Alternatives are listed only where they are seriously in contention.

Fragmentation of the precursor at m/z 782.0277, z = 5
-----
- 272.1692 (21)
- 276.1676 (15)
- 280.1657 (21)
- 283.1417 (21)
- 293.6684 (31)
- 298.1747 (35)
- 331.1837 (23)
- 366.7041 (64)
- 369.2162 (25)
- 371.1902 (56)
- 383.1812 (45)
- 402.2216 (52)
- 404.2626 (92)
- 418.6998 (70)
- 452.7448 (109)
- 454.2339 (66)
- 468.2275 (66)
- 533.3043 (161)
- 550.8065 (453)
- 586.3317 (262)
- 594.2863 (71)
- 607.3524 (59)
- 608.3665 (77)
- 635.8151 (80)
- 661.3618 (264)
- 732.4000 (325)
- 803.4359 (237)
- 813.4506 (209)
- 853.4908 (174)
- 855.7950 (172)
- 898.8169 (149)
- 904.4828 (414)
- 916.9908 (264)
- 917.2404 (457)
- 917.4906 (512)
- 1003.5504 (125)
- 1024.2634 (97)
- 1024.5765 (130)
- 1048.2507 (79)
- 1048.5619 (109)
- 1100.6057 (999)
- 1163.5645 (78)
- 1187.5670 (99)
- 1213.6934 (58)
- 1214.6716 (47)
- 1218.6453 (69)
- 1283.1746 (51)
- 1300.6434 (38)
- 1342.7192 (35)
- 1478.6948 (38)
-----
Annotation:
404.2626  y3 +TRK
533.3043  y4 +E
661.3618  y5 +Q
331.1837  y5(2+)
732.4000  y6 +A
366.7041  y6(2+)
803.4359  y7 +A
402.2216  y7(2+)
904.4828  y8 +T
452.7448  y8(2+)
1003.5504  y9 +V
1100.6057  y10 +P
550.8065  y10(2+)
1213.6934  y11 +I
607.3524  y11(2+)
1342.7192  y12 +E
1024.2634  y27(3+)
371.1902  b3 +LQE
383.1812  b6(2+) +QEH
418.6998  b7(2+) +A
468.2275  b8(2+) +V
1163.5645  b10 +LD
1478.6948  b13 +SVE
1218.6453  b21(2+)
1024.5765  y18-NH3(2+)
280.1657  internal-PVT-H2O
298.1747  internal-PVT
Hits:
1. LQEQEHAVLDSVELHLRVPLEKEIPVTAAQETRK (99%)
Modifications: none
Matched intensity: 58%
Cleavages seen: 17 of 33
Protein: Sentrin-specific protease 1 (Senp1, P59110)
Protein positions: 371-404
Order taken from the database: L1-E3, Q4-H6, L9-D10, S11-E13, L14-E21, T32-K34

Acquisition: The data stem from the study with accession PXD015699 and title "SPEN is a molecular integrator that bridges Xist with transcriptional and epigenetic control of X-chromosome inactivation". Sample species: Mus musculus. The sample: material: nuclear extract; extract: GFP-trap immunoprecipitate. Enzymatic digestion was performed using trypsin. MS instrument: Q Exactive HF-X | fragmentation: HCD.